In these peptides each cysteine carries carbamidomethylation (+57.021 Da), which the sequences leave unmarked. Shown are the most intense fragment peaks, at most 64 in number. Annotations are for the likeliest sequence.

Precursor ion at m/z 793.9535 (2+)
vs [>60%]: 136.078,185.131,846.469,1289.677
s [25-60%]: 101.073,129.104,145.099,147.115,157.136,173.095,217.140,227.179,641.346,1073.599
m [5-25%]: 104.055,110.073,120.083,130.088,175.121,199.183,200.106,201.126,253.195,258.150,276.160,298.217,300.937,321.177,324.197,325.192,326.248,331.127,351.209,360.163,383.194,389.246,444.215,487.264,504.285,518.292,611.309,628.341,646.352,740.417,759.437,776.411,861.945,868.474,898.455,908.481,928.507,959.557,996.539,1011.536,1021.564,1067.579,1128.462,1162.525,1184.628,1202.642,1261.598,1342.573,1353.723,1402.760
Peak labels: {"imm(Q)": 101.073, "y1-H2O": 129.104, "y1-NH3": 130.088, "y1": 147.115, "a2": 157.136, "b2": 185.131, "internal-IS": 201.126, "y2-H2O": 258.150, "y2": 276.160, "b3": 298.217, "internal-SEN": 331.127, "y3": 389.246, "internal-ISEN": 444.215, "y4": 518.292, "b6-NH3": 611.309, "b6": 628.341, "y5": 646.352, "y6": 759.437, "y7": 846.469, "y8": 959.557, "y9": 1073.599, "y10-H2O": 1184.628, "y10": 1202.642, "y11": 1289.677, "y12": 1402.760}
Assignment: IAISENISLQEIEK
Confidence: good, 90%
Other candidates: nothing close
Mods: none; Molecular formula: C69H119N17O25; Precursor mass error: +22.8 ppm; Explained intensity: 50%; Cleavages seen: 12 of 13; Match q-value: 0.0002; From protein: RNA polymerase sigma-54 factor (rpoN, A0A1D2LU76); Observed mass: 1585.892 Da

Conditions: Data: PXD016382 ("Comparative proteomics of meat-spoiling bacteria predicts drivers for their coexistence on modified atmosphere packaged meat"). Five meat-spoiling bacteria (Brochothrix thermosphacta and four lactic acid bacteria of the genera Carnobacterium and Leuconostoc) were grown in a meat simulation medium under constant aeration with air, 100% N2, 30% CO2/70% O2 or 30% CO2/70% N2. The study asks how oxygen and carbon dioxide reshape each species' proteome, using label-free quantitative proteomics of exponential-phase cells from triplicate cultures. Sample details: material: bacterial cells; medium: meat simulation medium; time: exponential growth phase. Digestion: trypsin. The instrument was Q Exactive HF-X, and the fragmentation method was HCD.